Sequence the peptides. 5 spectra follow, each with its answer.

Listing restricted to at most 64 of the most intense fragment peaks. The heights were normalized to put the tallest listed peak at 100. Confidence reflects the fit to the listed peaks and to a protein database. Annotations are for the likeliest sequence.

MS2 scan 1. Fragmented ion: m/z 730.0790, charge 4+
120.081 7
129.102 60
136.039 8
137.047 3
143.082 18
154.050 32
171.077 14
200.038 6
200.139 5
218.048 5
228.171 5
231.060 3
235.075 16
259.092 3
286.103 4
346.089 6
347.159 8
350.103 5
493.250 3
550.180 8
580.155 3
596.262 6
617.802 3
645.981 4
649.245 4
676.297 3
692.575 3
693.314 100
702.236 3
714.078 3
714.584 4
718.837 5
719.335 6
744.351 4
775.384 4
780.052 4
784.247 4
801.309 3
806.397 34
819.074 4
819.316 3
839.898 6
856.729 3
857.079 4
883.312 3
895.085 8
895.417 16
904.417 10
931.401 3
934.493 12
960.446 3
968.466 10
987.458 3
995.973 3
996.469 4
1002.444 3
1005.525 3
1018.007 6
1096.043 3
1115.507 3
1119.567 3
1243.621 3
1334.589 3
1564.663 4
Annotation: 493.250 (y4), 596.262 (y5 +C), 693.314 (y6 +P), 347.159 (y6++), 806.397 (y7 +L), 934.493 (y8 +K), 1005.525 (y9 +A), 1119.567 (y10 +N), 617.802 (y11++ +D), 718.837 (y13++ +SD), 775.384 (y14++ +I), 839.898 (y15++ +E), 904.417 (y16++ +E), 968.466 (y17++ +K), 645.981 (y17+++), 1018.007 (y18++ +V), 1096.043 (y20++ +GV), 780.052 (y21+++ +F), 856.729 (y23+++ +DD), 895.085 (y24+++ +D), 235.075 (b2 +SM(ox)), 350.103 (b3 +D), 580.155 (b5 +DD), 784.247 (b7 +FG), 883.312 (b8 +V), 676.297 (y6-NH3), 895.417 (y16-H2O++), 171.077 (b2-CH4SO), 286.103 (b3-CH4SO), 819.316 (b8-CH4SO), 1334.589 (b24-H2O++), 714.078 (parent-CH4SO++++), 200.139 (internal AK), 228.171 (internal VK), 231.060 (internal DD), 259.092 (internal EE), 346.089 (internal DDD), 120.081 (imm F), 719.335 (y13++ 13C)
Possible identities:
  SM(ox)DDDFGVVKEEISDDNAKLPCFNGR (confidence 99%)
Monoisotopic mass: 2916.2906 Da | Error: -1.3 ppm | Measured neutral mass: 2916.287 Da

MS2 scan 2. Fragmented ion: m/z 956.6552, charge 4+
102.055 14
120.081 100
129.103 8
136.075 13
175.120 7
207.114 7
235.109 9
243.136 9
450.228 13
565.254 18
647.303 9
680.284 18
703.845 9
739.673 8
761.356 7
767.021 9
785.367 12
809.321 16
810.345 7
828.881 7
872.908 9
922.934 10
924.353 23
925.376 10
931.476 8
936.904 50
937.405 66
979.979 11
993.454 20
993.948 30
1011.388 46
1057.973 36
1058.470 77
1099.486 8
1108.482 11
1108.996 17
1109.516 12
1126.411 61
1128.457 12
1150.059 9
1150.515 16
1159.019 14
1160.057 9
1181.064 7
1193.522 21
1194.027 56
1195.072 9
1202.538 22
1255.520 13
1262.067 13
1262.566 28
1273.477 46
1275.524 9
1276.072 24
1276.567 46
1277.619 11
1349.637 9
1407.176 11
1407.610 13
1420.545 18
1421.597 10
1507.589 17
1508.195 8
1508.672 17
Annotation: 175.120 (y1 +R), 450.228 (y4 +STS), 565.254 (y5 +D), 680.284 (y6 +D), 809.321 (y7 +E), 924.353 (y8 +D), 1011.388 (y9 +S), 1126.411 (y10 +D), 1273.477 (y11 +F), 1420.545 (y12 +F), 1507.589 (y13 +S), 647.303 (b12++), 703.845 (b13++ +L), 785.367 (b14++ +M(diox)), 828.881 (b15++ +S), 936.904 (b17++ +SE), 993.454 (b18++ +L), 1057.973 (b19++ +E), 1108.482 (b20++ +T), 1159.019 (b21++ +T), 1202.538 (b22++ +S), 1276.072 (b23++ +F), 1276.567 (b12-NH3), 1099.486 (b20-H2O++), 1150.515 (b21-NH3++), 1193.522 (b22-H2O++), 1194.027 (b22-NH3++), 207.114 (internal SF-CO), 235.109 (internal SF), 243.136 (internal EL), 102.055 (imm E), 120.081 (imm F), 136.075 (imm Y), 937.405 (b17++ 13C), 993.948 (b18++ 13C), 1058.470 (b19++ 13C)
Possible identities:
  RREPGGYDSSSTLM(diox)SSELETTSFFDSDEDDSTSR (confidence 85%)
Monoisotopic mass: 3822.5922 Da | Error: -0.1 ppm | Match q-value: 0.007 | Measured neutral mass: 3822.592 Da

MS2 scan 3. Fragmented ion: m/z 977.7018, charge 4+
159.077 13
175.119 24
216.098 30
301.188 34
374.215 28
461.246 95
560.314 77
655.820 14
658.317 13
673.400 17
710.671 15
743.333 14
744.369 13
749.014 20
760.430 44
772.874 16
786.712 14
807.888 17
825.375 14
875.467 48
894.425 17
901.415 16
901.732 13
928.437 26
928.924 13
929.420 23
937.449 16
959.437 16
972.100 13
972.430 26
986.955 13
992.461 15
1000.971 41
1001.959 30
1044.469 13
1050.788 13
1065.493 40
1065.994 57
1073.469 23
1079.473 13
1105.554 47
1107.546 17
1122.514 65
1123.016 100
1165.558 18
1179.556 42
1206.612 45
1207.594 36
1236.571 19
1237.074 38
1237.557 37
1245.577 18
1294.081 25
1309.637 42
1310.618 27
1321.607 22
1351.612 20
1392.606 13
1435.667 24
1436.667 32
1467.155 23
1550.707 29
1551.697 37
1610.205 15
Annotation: 175.119 (y1 +R), 374.215 (y3 +AQ), 461.246 (y4 +S), 560.314 (y5 +V), 673.400 (y6 +L), 760.430 (y7 +S), 875.467 (y8 +D), 1105.554 (y10 +ET), 1206.612 (y11 +T), 1321.607 (y12 +D), 1435.667 (y13 +N), 1550.707 (y14 +D), 159.077 (b2 +TG), 216.098 (b3 +G), 744.369 (b8), 1309.637 (b13), 807.888 (b16++ +PHA), 1000.971 (b21++), 1065.493 (b22++ +E), 710.671 (b22+++), 1122.514 (b23++ +N), 1236.571 (b25++ +LD), 928.437 (b20-NH3++), 992.461 (b21-NH3++), 1392.606 (b28-H2O++), 1065.994 (b22++ 13C), 1123.016 (b23++ 13C), 1237.074 (b25++ 13C), 1436.667 (y13 13C)
Possible identities:
  TGGIGDSRPPSFHPHAGGGSQENLDNDTETDSLVSAQR via the M+1 peak (confidence 85%)
Monoisotopic mass: 3905.7801 Da | Measured neutral mass: 3906.778 Da (M+1 peak)

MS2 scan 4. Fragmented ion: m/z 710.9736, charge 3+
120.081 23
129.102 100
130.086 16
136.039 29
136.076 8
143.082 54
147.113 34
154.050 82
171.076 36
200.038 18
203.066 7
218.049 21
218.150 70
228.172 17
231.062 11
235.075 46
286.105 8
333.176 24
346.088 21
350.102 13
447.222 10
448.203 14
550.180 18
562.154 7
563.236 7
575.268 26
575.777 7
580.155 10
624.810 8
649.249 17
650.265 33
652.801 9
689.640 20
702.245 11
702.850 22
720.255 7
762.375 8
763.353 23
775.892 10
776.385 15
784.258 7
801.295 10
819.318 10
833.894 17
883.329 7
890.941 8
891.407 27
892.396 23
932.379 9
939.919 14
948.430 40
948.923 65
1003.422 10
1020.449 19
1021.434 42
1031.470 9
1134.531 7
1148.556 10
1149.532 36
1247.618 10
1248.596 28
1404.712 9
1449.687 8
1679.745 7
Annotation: 147.113 (y1 +K), 218.150 (y2 +A), 333.176 (y3 +N(deam)), 448.203 (y4 +D), 563.236 (y5 +D), 650.265 (y6 +S), 763.353 (y7 +I), 892.396 (y8 +E), 1021.434 (y9 +E), 1149.532 (y10 +K), 575.268 (y10++), 1248.596 (y11 +V), 624.810 (y11++), 1404.712 (y13 +GV), 702.850 (y13++), 776.385 (y14++ +F), 833.894 (y15++ +D), 891.407 (y16++ +D), 948.923 (y17++ +D), 235.075 (b2 +SM(ox)), 350.102 (b3 +D), 580.155 (b5 +DD), 784.258 (b7 +FG), 883.329 (b8 +V), 129.102 (y1-H2O), 130.086 (y1-NH3), 1003.422 (y9-H2O), 939.919 (y17-H2O++), 171.076 (b2-CH4SO), 286.105 (b3-CH4SO), 562.154 (b5-H2O), 819.318 (b8-CH4SO), 689.640 (parent-CH4SO+++), 203.066 (internal SD), 228.172 (internal VK), 231.062 (internal DD), 346.088 (internal DDD), 120.081 (imm F)
Possible identities:
  SM(ox)DDDFGVVKEEISDDN(deam)AK (confidence 99%)
Monoisotopic mass: 2129.8947 Da | Error: +2.0 ppm | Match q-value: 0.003 | Measured neutral mass: 2129.899 Da

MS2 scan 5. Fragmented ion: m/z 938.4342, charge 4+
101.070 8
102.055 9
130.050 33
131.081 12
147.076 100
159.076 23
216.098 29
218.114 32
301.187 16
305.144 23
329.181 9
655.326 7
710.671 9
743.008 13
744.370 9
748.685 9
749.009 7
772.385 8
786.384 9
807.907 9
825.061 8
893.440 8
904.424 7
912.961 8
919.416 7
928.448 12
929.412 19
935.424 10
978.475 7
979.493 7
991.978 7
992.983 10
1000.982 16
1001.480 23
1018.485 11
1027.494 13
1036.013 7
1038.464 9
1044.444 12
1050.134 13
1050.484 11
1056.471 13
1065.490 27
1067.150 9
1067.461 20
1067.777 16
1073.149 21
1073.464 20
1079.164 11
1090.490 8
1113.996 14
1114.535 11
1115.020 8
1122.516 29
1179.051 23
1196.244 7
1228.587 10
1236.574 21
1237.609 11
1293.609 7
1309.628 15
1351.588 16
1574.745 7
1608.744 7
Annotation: 147.076 (y1 +Q), 218.114 (y2 +A), 305.144 (y3 +S), 1050.484 (y10), 159.076 (b2 +TG), 216.098 (b3 +G), 329.181 (b4 +I), 744.370 (b8), 1309.628 (b13), 655.326 (b13++), 772.385 (b15++ +PH), 807.907 (b16++ +A), 893.440 (b19++ +GGG), 1000.982 (b21++ +SQ), 1065.490 (b22++ +E), 710.671 (b22+++), 1122.516 (b23++ +N), 748.685 (b23+++), 1179.051 (b24++ +L), 786.384 (b24+++), 1236.574 (b25++ +D), 1293.609 (b26++ +N), 130.050 (y1-NH3), 991.978 (b21-H2O++), 1056.471 (b22-H2O++), 1113.996 (b23-NH3++), 131.081 (a2), 301.187 (a4), 101.070 (imm Q), 102.055 (imm E), 1001.480 (b21++ 13C)
Possible identities:
  TGGIGDSRPPSFHPHAGGGSQENLDNDTETDSLVSAQ (confidence 90%)
Monoisotopic mass: 3749.6790 Da | Error: +7.7 ppm | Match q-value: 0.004 | Measured neutral mass: 3749.708 Da

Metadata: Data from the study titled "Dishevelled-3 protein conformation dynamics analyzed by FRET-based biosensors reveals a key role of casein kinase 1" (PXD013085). Sampled organism(s): Homo sapiens. FLAG-DVL3 immunoprecipitation from HEK293, SDS-PAGE band excision, trypsin then chymotrypsin digestion; 1/10 analysed directly, rest TiO2 phosphopeptide-enriched; nanoLC C18 65 min gradient, Orbitrap Elite or Fusion Lumos, DDA HCD. Proteins were subjected to digestion with trypsin. Method used for fragmentation: HCD.